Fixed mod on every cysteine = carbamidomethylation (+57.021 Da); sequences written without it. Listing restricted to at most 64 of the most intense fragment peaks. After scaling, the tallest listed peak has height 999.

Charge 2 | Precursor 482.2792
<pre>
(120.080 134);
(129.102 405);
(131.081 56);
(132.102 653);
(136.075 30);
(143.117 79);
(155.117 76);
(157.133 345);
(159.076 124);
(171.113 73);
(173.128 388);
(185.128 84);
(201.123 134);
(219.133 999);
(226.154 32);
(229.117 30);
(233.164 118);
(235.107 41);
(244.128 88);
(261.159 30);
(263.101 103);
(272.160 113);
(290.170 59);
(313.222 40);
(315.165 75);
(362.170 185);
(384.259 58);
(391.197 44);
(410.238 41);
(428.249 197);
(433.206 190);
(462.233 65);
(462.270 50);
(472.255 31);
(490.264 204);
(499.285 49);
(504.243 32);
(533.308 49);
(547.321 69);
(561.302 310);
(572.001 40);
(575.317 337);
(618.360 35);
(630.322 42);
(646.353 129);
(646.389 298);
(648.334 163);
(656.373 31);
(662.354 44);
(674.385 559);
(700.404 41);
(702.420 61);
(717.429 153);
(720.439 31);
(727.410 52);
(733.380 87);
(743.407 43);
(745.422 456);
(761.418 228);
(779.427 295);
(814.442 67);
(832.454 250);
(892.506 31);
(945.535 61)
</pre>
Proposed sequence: ALKDFVASI, probability 99%
Modifications: none; Formula: C45H74N10O13; Monoisotopic mass: 962.5437 Da; Precursor error: +0.2 ppm; Matched intensity: 72%; Cleavages seen: 8 of 8; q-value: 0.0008; Observed mass: 962.544 Da; Order taken from the database: none
Assignments: immonium F (120.080); internal AS-CO (131.081); y1 (132.102); internal VA-CO (143.117); a2 (157.133); internal AS (159.076); internal VA (171.113); b2 (185.128); y2-H2O (201.123); y2 (219.133); internal DF-CO (235.107); internal KD (244.128); internal DF (263.101); y3-H2O (272.160); y3 (290.170); b3 (313.222); internal DFV (362.170); internal KDF (391.197); b4-H2O (410.238); b4 (428.249); internal DFVA (433.206); internal KDFV (490.264); a5 (547.321); b5 (575.317); a6 (646.389); b6-H2O (656.373); b6 (674.385); a7 (717.429); b7-H2O (727.410); b7 (745.422); y7-H2O (761.418); y7 (779.427); b8-H2O (814.442); b8 (832.454); y8 (892.506)

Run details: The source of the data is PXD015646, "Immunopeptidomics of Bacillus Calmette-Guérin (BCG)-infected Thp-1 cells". The sample: organism: Homo sapiens infected with Mycobacterium bovis BCG; strain: THP-1; material: macrophage-like cells (PMA-differentiated); treatment: infection with BCG-GFP; extract: HLA class I-bound peptides (W6/32 immunoprecipitation); fraction: pooled odd HPLC fractions. The analysis was done without digesting the sample with a protease. The peptides were measured on Orbitrap Fusion Lumos.